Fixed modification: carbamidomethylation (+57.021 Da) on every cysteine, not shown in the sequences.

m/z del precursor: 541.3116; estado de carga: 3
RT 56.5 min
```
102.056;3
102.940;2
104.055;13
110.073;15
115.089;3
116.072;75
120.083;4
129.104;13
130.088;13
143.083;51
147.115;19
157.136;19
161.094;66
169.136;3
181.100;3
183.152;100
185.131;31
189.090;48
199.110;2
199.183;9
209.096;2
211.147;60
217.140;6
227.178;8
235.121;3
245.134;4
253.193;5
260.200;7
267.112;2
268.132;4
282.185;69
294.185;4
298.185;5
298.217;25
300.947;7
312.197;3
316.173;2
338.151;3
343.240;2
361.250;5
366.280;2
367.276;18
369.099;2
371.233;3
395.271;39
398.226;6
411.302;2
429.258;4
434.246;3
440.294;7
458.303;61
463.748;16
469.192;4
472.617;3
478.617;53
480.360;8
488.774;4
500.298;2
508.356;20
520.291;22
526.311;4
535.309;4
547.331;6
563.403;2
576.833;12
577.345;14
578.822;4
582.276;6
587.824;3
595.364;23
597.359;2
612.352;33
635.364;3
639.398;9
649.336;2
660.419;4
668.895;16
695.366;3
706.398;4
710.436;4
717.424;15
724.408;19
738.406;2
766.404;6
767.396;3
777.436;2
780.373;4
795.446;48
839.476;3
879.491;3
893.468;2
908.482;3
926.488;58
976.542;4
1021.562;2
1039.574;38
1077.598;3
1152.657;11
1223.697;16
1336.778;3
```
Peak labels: 147.12 = y1, 260.20 = y2, 361.25 = y3, 458.30 = y4, 595.36 = y5, 298.19 = y5++, 724.41 = y6, 795.45 = y7, 398.23 = y7++, 926.49 = y8, 463.75 = y8++, 1039.57 = y9, 520.29 = y9++, 1152.66 = y10, 576.83 = y10++, 1223.70 = y11, 612.35 = y11++, 1336.78 = y12, 668.90 = y12++, 717.42 = y13++, 478.62 = y13+++, 189.09 = b2, 738.41 = b14++, 129.10 = y1-H2O, 130.09 = y1-NH3, 343.24 = y3-H2O, 440.29 = y4-H2O, 706.40 = y6-H2O, 777.44 = y7-H2O, 908.48 = y8-H2O, 1021.56 = y9-H2O, 268.13 = b3-H2O, 161.09 = a2, 535.31 = prec-H2O+++, 157.14 = int. LA-CO, 181.10 = int. TP-H2O, 183.15 = int. PL-CO, 185.13 = int. LA, 199.11 = int. TP, 199.18 = int. LL-CO, 211.15 = int. PL, 217.14 = int. LM-CO, 227.18 = int. LL, 235.12 = int. HP, 245.13 = int. LM, 267.11 = int. EH, 282.19 = int. PLA, 294.19 = int. TPL-H2O, 298.22 = int. LAL, 312.20 = int. TPL, 316.17 = int. LMA, 338.15 = int. AEH, 395.27 = int. PLAL, 411.30 = int. LALL, 429.26 = int. ALLM, 469.19 = int. MAEH, 508.36 = int. PLALL, 639.40 = int. PLALLM, 102.06 = immonium E, 104.06 = immonium M, 110.07 = immonium H
Proposed peptides:
- STPLALLMAEHPTLK [confident, 99%]
PTMs: none; Theoretical neutral mass: 1620.8909 Da; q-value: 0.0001; From protein: 2-succinyl-5-enolpyruvyl-6-hydroxy-3-cyclohexene-1-carboxylate synthase (menD, A0AAW9JUB2); Position in protein: 35-49; Species: Carnobacterium maltaromaticum; Precursor neutral mass: 1620.913 Da

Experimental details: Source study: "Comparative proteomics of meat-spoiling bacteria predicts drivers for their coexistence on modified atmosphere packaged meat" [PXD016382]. Sample details: material: bacterial cells; medium: meat simulation medium; time: exponential growth phase. Cleavage enzyme: trypsin. Instrument used: Q Exactive HF-X. Fragmentation used: HCD.